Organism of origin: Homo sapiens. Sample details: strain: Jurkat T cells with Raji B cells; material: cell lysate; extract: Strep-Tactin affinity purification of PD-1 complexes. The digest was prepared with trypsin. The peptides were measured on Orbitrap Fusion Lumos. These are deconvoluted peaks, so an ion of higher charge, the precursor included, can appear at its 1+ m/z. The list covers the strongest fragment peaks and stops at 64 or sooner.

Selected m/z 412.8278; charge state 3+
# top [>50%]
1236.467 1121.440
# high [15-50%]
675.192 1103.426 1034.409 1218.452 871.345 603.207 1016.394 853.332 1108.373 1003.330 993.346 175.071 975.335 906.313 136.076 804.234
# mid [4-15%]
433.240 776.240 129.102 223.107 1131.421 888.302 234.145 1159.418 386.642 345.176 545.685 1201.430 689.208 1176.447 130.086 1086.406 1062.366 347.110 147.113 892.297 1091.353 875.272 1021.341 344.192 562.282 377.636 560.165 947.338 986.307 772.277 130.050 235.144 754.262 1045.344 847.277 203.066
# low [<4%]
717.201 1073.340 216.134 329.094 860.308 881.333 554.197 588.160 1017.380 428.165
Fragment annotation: none
Best match: no reliable match